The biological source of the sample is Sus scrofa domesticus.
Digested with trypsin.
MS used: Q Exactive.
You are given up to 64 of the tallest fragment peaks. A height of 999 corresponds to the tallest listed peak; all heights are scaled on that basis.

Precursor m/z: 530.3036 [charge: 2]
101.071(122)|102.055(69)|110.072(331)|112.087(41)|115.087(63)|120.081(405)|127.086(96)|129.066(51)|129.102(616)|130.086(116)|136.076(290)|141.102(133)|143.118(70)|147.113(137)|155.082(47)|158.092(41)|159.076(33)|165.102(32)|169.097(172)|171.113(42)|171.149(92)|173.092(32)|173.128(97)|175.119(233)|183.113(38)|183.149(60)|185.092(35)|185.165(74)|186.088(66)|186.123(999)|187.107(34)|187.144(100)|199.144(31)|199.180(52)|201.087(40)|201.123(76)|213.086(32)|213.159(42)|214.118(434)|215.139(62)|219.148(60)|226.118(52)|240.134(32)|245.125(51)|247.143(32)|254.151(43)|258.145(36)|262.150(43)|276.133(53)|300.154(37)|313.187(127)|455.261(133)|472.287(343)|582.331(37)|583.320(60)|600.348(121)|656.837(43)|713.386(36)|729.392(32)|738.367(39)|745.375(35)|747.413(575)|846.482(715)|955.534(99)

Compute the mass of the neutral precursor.
In daltons, 1058.593, from (m/z − 1.00728) × 2.

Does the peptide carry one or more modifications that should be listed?
No, nothing to report.

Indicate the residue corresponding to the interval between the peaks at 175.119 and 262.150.
They sit 87.031 apart, and that matches serine (S) (residue mass 87.032).

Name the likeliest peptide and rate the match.
NVVFQPISR, 0.99

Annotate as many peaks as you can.
186.123,a_2+
846.482,y_7+
747.413,y_6+
214.118,b_2+
120.081,immonium F
472.287,y_4+
175.119,y_1+
455.261,y_4-NH3+
313.187,b_3+
101.071,immonium Q
600.348,y_5+
173.128,internal-IS-CO
171.149,internal-VV-CO
201.123,internal-IS
583.320,y_5-NH3+
219.148,internal-VF-CO
276.133,internal-FQ
226.118,internal-QP
245.125,y_2-NH3+
262.150,y_2+
158.092,y_1-NH3+
112.087,immonium R-NH3
183.113,internal-IS-H2O
582.331,y_5-H2O+
247.143,internal-VF
199.144,internal-VV

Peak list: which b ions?
b2 and b3.

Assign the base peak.
The ion a_2+ accounts for m/z 186.123: the first 2 residues (NV), charge 1+, minus CO.

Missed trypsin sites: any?
Missed cleavages: none.